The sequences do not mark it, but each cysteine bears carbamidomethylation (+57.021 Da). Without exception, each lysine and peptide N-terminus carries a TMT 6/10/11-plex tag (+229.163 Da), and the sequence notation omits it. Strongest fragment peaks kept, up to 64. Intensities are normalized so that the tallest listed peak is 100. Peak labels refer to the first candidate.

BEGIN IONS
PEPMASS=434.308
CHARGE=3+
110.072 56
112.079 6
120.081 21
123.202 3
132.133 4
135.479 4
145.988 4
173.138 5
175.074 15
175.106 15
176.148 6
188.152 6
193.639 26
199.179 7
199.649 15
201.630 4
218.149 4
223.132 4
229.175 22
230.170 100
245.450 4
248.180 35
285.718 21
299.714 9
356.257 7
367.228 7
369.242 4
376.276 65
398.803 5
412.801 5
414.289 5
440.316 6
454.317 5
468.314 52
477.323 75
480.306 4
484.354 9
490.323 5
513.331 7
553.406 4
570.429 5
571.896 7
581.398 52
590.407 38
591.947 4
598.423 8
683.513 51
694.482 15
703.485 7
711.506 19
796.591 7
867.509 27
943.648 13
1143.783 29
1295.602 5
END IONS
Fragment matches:
  376.28 y1
  477.32 y2
  590.41 y3
  703.49 y4
  193.64 b1^2
  598.42 b3
  299.71 b3^2
  711.51 b4
  356.26 b4^2
  412.80 b5^2
  468.31 b2-NH3
  581.40 b3-NH3
  694.48 b4-NH3
  454.32 b6-H2O^2
  570.43 a3
  683.51 a4
  230.17 cleaved tag
Match: RVLLLTK
Posterior probability: 98%
Close rivals: none close
Molecular formula: C55[13C]8H115N13[15N]2O13
Explained intensity: 57%
Bond coverage: 5 of 6
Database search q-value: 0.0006
From protein: Mitotic spindle assembly checkpoint protein MAD1 (MAD1L1, Q9Y6D9)

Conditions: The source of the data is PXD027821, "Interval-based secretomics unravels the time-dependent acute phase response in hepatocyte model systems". The sample derives from Homo sapiens. Conditions of this sample: material: secretome (cell culture supernatant). Proteolysis: trypsin. The measurements were made on Q Exactive.